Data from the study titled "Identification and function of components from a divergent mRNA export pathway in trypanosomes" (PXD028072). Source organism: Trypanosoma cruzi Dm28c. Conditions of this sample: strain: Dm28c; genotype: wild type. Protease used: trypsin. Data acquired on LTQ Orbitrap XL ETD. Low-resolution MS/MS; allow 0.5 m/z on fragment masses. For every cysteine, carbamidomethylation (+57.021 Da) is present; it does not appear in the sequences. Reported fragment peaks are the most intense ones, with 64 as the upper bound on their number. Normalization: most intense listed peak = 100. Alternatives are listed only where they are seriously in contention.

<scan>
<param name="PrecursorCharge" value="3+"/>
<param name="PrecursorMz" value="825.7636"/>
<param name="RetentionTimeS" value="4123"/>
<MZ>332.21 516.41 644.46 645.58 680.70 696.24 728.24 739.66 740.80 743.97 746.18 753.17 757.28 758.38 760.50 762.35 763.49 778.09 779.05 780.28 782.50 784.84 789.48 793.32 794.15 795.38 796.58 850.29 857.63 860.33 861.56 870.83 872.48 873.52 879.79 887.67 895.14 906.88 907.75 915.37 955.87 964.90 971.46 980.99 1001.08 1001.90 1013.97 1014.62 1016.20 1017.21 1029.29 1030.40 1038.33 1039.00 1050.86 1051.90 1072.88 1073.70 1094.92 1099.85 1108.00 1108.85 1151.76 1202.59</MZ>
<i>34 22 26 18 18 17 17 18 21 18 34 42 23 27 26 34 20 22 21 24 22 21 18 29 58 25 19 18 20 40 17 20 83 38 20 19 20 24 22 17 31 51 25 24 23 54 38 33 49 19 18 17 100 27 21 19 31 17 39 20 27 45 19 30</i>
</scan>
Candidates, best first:
  SSILFDVKPWDDTVDLQALANK (prob. 99%)
Molecular formula: C112H175N27O36
Monoisotopic mass: 2474.2693 Da
Share of listed intensity explained: 44%
Cleavages seen: 13 of 21
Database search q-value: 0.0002
Precursor neutral mass: 2474.269 Da
Residues whose order the peaks leave open: S1-I3, K8-T13, N21-K22
Assigned peaks:
332.21: y3
516.41: y5
644.46: y6
743.97: b13-H2O++
753.17: b13++
757.28: y7
762.35: b7
763.49: b7 iso1
793.32: y14++ or b14-H2O++
857.63: y15++
860.33: b15++
872.48: y8
873.52: y8 iso1
906.88: y16++
964.90: y17++
971.46: y9 or b17-H2O++
980.99: b17++
1016.20: b18++
1038.33: y18++
1072.88: b19++ or y10
1094.92: y19++
1108.00: b20++